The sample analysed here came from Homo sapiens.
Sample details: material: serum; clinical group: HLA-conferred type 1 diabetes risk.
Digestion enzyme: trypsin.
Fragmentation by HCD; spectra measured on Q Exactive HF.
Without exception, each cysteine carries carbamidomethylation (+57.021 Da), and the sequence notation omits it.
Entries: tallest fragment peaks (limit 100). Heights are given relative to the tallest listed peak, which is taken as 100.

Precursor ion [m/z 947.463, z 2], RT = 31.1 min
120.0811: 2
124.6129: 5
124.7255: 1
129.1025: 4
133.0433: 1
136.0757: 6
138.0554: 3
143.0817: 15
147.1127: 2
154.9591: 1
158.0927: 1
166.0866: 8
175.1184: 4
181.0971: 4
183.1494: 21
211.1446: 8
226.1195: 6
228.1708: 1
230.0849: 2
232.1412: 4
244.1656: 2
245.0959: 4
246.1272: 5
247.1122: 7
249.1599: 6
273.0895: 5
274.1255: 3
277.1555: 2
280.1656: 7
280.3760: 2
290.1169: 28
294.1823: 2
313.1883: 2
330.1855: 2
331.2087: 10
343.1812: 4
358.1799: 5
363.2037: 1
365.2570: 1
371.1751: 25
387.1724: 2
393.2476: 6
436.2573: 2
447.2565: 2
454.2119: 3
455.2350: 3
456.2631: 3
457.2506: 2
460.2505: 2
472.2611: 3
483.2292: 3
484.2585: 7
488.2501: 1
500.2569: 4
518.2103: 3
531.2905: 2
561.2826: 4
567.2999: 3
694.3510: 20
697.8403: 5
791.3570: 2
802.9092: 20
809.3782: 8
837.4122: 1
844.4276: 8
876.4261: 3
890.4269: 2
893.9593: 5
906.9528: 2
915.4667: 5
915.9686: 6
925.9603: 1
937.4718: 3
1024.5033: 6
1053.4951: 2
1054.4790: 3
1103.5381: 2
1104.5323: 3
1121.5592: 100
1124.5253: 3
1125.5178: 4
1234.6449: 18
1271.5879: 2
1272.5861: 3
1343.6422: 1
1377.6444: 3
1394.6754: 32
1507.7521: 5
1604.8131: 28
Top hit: (+43.01)-VM(+15.99)PICLPSKDYAEVGR, 90%
Modified residues: carbamylation on the N-terminus and oxidation on M2
Chemical formula: C81H132N22O26S2
Bond coverage: 15 of 15
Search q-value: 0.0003
Source protein: Haptoglobin (HP, P00738)
Protein positions: 262-277
Order not fixed by the main ion series: none
Peak annotations:
133.0433: imm(C(cam))
136.0757: imm(Y)
143.0817: b1
158.0927: y1-17
175.1184: y1
183.1494: internal PI-28
211.1446: internal PI
226.1195: b2-64
232.1412: y2
245.0959: internal M(+15.99)P
290.1169: b2
313.1883: internal PSK
331.2087: y3
358.1799: internal M(+15.99)PI
371.1751: internal PIC
387.1724: b3
436.2573: b4-64
460.2505: y4
472.2611: a4
484.2585: internal PICL
500.2569: b4
518.2103: internal M(+15.99)PIC
531.2905: y5
561.2826: y10^2
694.3510: y6
697.8403: y12^2
802.9092: y14^2
809.3782: y7
844.4276: y15-64^2
876.4261: y15^2
915.4667: prec-64^2
915.9686: prec-64^2 M+1
937.4718: y8
1024.5033: y9
1103.5381: y10-18
1104.5323: y10-17
1121.5592: y10
1234.6449: y11
1377.6444: y12-17
1394.6754: y12
1507.7521: y13
1604.8131: y14